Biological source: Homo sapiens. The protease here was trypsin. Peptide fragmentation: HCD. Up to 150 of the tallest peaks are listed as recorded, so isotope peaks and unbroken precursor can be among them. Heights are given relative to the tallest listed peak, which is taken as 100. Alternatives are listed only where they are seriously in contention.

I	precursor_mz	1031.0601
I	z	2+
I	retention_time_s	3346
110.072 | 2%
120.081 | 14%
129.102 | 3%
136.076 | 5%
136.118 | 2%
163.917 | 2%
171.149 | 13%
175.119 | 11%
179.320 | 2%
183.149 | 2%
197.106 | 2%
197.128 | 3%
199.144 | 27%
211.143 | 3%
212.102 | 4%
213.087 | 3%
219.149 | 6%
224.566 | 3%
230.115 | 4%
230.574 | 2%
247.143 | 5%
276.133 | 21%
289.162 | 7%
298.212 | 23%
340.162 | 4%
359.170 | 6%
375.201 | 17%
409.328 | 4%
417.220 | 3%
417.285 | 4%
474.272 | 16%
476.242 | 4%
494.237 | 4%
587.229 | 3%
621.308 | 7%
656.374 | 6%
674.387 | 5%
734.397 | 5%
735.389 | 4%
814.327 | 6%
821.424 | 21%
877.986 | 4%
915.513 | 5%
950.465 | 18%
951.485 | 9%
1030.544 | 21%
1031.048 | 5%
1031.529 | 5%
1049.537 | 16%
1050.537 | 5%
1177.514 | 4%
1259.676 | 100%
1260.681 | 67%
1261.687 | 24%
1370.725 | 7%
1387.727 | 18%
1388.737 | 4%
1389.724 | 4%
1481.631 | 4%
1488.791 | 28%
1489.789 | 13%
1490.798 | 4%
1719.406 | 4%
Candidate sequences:
1) VVVFQTQPIVESLGFQGGR (confidence 99%)
Molecular formula: C94H149N25O27
Calculated mass: 2060.1055 Da
Bonds covered: 13 of 18
Source protein: Transmembrane protein 59-like (TMEM59L, Q9UK28)
Organism: Homo sapiens
Annotated peaks:
- imm F, 120.081
- a2, 171.149
- y1, 175.119
- internal PI-28, 183.149
- b2, 199.144
- internal PI, 211.143
- internal QT-18, 212.102
- internal VF-28, 219.149
- internal QT, 230.115
- internal VF, 247.143
- internal FQ, 276.133
- y3, 289.162
- b3, 298.212
- internal VFQ, 375.201
- y4, 417.220
- internal VVFQ, 474.272
- y6, 621.308
- b6-18, 656.374
- b6, 674.387
- y7, 734.397
- y8, 821.424
- y9, 950.465
- y10, 1049.537
- y10 13C, 1050.537
- y12, 1259.676
- y12 13C, 1260.681
- y12 13C2, 1261.687
- y13, 1387.727
- y13 13C, 1388.737
- y14, 1488.791
- y14 13C, 1489.789
- y14 13C2, 1490.798